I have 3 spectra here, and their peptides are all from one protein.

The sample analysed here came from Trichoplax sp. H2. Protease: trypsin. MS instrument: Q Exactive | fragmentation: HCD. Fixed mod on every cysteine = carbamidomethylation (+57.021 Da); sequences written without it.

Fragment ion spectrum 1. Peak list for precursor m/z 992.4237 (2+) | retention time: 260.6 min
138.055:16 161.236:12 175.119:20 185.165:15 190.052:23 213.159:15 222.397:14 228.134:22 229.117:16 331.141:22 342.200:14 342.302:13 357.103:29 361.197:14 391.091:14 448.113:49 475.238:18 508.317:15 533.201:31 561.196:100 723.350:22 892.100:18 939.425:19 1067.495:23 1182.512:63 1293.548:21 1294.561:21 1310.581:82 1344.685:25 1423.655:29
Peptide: DDCGLIQDQTDTFNWR (90%)
Assigned peaks: 175.119 y1, 361.197 y2, 475.238 y3, 723.350 y5, 939.425 y7, 1067.495 y8, 1182.512 y9, 1310.581 y10, 1423.655 y11, 391.091 b3, 448.113 b4, 561.196 b5, 1293.548 y10-NH3, 533.201 a5, 331.141 int CGL, 1294.561 y10-NH3 iso1

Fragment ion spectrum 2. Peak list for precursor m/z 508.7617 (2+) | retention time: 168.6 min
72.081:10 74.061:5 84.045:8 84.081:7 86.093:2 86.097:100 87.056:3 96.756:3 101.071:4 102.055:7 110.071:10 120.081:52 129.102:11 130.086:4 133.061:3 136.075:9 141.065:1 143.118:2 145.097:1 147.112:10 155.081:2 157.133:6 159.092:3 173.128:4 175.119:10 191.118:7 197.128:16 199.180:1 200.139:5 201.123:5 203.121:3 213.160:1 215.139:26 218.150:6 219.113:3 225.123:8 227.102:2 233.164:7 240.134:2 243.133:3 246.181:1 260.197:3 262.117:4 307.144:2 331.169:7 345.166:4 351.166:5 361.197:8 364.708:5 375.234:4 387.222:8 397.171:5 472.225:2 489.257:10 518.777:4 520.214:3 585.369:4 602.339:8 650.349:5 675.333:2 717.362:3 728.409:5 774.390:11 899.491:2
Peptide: ELGDIQWR (99%)
Assigned peaks: 175.119 y1, 361.197 y2, 489.257 y3, 602.339 y4, 717.362 y5, 774.390 y6, 243.133 b2, 472.225 y3-NH3, 225.123 b2-H2O, 397.171 b4-H2O, 102.055 a1, 215.139 a2, 84.045 E-H2O immonium, 86.097 L/I immonium, 101.071 Q immonium, 159.092 W immonium

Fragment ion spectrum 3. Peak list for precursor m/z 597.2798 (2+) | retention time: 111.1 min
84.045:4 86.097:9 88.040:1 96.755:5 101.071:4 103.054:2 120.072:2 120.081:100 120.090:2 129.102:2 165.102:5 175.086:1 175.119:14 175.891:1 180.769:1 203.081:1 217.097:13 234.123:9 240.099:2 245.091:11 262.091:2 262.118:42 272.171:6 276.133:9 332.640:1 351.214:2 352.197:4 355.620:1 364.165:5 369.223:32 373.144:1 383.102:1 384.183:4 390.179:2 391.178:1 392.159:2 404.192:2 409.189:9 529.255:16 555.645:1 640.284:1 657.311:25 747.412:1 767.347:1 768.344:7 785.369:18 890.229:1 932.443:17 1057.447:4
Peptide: FNFQQCPPR (99%)
Assigned peaks: 175.119 y1, 272.171 y2, 369.223 y3, 529.255 y4, 657.311 y5, 785.369 y6, 932.443 y7, 262.118 b2, 409.189 b3, 351.214 y3-H2O, 352.197 y3-NH3, 640.284 y5-NH3, 768.344 y6-NH3, 245.091 b2-NH3, 391.178 b3-H2O, 392.159 b3-NH3, 234.123 a2, 276.133 int FQ, 390.179 int NFQ, 404.192 int FQQ, 84.045 Q-NH3 immonium, 101.071 Q immonium, 120.081 F immonium

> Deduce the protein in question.
MAM domain-containing protein (TRIADDRAFT_64188, B3S5U0, Trichoplax adhaerens).